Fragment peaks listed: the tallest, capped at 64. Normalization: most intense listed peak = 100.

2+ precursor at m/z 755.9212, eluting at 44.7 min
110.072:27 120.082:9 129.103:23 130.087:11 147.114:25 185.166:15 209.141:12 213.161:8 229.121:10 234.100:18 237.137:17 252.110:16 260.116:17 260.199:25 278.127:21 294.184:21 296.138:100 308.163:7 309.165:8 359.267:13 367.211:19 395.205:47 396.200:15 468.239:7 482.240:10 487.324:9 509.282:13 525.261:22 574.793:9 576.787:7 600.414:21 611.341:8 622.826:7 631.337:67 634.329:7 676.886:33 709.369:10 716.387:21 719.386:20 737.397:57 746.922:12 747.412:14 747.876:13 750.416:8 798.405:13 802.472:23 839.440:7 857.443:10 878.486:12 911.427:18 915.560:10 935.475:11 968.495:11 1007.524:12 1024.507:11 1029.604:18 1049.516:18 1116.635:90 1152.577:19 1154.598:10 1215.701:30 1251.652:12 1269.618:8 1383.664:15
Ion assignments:
ion	m/z
y1 +K	147.114
y2 +I	260.199
y3 +V	359.267
y4 +Q	487.324
y5 +L	600.414
y7 +SD	802.472
y8 +L	915.560
y9 +N	1029.604
y10 +S	1116.635
y11 +V	1215.701
y12++ +H	676.886
b3 +GTH	296.138
b4 +V	395.205
b5 +S	482.240
b7 +NL	709.369
b9 +SD	911.427
b10 +L	1024.507
b11 +Q	1152.577
b11++	576.787
b12 +V	1251.652
y1-H2O	129.103
y1-NH3	130.087
b3-H2O	278.127
a4	367.211
precursor-H2O++	746.922
precursor-NH3++	747.412
int(VI-CO)	185.166
int(HV-CO)	209.141
int(VI)	213.161
int(DL)	229.121
int(HV)	237.137
imm. H	110.072
Call: GTHVSNLSDLQVIK (firm, 99%)
Modifications: none; Precursor error: +8.4 ppm; Share of listed intensity explained: 59%; Bonds covered: 11 of 13; Species: Homo sapiens; Residues the ladder does not order: G1-T2, S8-D9

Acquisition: Sampled organism(s): Homo sapiens. Fragmentation | HCD.